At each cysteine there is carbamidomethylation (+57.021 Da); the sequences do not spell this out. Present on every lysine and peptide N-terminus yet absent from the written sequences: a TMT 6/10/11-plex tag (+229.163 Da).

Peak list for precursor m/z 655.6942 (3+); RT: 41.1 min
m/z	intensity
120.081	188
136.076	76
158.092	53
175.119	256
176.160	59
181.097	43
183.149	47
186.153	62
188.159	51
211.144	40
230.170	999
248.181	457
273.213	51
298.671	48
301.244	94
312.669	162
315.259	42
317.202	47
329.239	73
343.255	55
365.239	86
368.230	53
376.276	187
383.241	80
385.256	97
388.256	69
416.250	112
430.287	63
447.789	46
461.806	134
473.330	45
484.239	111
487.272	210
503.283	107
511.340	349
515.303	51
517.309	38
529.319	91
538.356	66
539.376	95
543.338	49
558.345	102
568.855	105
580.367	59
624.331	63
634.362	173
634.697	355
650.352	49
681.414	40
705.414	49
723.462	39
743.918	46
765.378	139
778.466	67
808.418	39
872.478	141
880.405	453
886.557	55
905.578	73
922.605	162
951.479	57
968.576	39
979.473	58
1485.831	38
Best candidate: WSFDDVPM(+15.99)KPLR
Confidence in the match: 0.99
Mods: oxidation on M8
Chemical formula: C85[13C]8H143N19[15N]2O23S
Calculated mass: 1964.0595 Da
Share of listed intensity explained: 51%
Backbone bonds with an ion: 8 of 11
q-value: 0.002
Precursor neutral mass: 1964.061 Da
Residues the ladder does not order: P7-K9, P10-L11
Annotated peaks:
* 120.081 = F immonium
* 158.092 = y1-17
* 175.119 = y1
* 230.170 = whole tag
* 368.230 = y3-17
* 385.256 = y3
* 388.256 = a1
* 416.250 = b1
* 503.283 = b2
* 511.340 = y7-64^2+
* 543.338 = y7^2+
* 634.362 = precursor-64^3+
* 634.697 = precursor-64^3+ 13C
* 650.352 = b3
* 765.378 = b4
* 880.405 = b5
* 922.605 = y6-64
* 951.479 = a6
* 979.473 = b6
* 1485.831 = y11-64

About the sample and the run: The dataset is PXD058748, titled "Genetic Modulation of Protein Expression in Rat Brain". The sample was obtained from Rattus norvegicus. Sample details: material: whole brain. The peptides come from proteins digested with trypsin. Acquisition details: instrument Orbitrap Fusion, fragmentation HCD.